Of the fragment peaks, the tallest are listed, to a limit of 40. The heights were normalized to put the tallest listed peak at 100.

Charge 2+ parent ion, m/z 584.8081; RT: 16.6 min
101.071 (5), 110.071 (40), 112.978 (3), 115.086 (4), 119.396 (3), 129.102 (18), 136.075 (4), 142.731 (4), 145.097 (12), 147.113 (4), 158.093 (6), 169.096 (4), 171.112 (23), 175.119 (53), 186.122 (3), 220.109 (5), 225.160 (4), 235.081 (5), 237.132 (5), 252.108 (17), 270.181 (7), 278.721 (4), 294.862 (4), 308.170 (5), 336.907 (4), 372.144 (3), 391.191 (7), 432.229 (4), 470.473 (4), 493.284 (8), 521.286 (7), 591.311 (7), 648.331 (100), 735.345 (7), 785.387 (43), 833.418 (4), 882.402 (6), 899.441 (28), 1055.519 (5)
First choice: IGVNHGSLSER
Assignment confidence: 99%
Formula: C48H81N17O17
Calculated monoisotopic mass: 1167.5996 Da
Intensity explained: 74%
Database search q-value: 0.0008
From protein: 4-hydroxy-3-methylbut-2-en-1-yl diphosphate synthase (PCOR1329_LOCUS75189, A0ABN9XET0)
Residues: 96-106
Matched peaks: [(648.331, "y6"), (175.119, "y1"), (785.387, "y7"), (110.071, "imm. H"), (899.441, "y8"), (171.112, "b2"), (252.108, "NH internal"), (493.284, "a5"), (521.286, "b5"), (591.311, "y5"), (391.191, "y3"), (270.181, "b3"), (158.093, "y1-NH3"), (882.402, "y8-NH3"), (1055.519, "y10")]

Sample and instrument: Taxon: Prorocentrum donghaiense. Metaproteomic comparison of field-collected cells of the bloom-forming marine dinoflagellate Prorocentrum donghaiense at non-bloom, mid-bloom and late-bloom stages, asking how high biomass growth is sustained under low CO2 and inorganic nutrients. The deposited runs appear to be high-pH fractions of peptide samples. Recorded for this sample: material: cells (field phytoplankton); setting: coastal sea, dinoflagellate bloom area; extract: tryptic peptides, high-pH reversed-phase fraction. Peptides were produced with trypsin as the protease. For these measurements the instrument was Q Exactive HF and fragmentation was done by HCD.